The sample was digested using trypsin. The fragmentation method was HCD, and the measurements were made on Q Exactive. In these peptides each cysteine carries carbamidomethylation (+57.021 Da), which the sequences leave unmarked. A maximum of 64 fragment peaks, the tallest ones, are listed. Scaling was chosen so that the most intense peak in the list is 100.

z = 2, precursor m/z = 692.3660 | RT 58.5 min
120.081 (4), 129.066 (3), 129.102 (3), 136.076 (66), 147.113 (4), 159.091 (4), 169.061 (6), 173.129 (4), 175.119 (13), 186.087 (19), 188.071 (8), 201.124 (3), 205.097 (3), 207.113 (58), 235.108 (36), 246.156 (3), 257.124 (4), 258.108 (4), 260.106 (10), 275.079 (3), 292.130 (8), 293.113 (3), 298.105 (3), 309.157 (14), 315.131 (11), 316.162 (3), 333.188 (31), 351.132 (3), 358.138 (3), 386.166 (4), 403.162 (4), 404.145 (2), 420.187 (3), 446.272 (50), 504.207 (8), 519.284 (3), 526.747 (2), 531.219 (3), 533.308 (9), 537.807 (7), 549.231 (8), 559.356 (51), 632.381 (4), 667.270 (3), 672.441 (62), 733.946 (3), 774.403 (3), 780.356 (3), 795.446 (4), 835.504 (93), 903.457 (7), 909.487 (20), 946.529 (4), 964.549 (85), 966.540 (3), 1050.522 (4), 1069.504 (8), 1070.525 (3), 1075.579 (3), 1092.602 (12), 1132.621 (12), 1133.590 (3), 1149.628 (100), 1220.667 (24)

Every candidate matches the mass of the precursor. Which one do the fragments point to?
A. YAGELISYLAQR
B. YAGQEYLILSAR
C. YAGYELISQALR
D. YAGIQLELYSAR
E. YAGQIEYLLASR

Pick B, YAGQEYLILSAR. Count of matched b and y ions: 6 for A, 15 for B, 6 for C, 8 for D and 11 for E.

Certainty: very high
Assignments: y10 = 1149.628; y7 = 835.504; y8 = 964.549; imm Y = 136.076; y6 = 672.441; a2 = 207.113; y5 = 559.356; y4 = 446.272; b2 = 235.108; y3 = 333.188; y11 = 1220.667; int GQ = 186.087; y1 = 175.119; y9 = 1092.602; int GQE = 315.131; b5 = 549.231; b3 = 292.130; y9-H2O^2+ = 537.807; b4-NH3 = 403.162; int AGQ = 257.124; int LS-CO = 173.129; int QE = 258.108; int AGQE = 386.166; y8-H2O = 946.529; y9-NH3 = 1075.579; b5-H2O = 531.219; y2 = 246.156; int EY = 293.113; b4 = 420.187; int AG = 129.066; int LS = 201.124; y3-NH3 = 316.162; int EYLI = 519.284